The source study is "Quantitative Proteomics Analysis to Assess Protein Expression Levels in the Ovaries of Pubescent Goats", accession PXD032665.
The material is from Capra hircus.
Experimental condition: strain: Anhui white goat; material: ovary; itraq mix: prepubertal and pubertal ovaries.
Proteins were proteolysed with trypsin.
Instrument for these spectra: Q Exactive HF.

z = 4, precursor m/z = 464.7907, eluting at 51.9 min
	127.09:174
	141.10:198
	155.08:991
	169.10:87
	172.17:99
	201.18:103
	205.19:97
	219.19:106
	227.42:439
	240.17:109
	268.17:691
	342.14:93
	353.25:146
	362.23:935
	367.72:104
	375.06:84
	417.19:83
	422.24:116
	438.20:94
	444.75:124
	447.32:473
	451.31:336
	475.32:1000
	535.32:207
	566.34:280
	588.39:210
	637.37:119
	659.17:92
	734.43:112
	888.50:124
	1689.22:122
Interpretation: [iTRAQ8plex]-GLLPGLLPGPADK[iTRAQ8plex]
Estimated probability: 99%
Formula: C72[13C]14H146N20[15N]2O22 | Matched intensity: 66% | From protein: Enhancer of mRNA-decapping protein 4 (EDC4, A0A452EYW2) | Taxon: Capra hircus | Precursor neutral mass: 1855.134 Da
Matched peaks: 127.09 int PG-CO, 155.08 int PG, 169.10 int PA, 362.23 b1, 367.72 y4^2+, 444.75 y6^2+, 447.32 a2, 451.31 y1, 475.32 b2, 535.32 int PGLLPG, 566.34 y2, 588.39 b3, 637.37 y3, 734.43 y4, 888.50 y6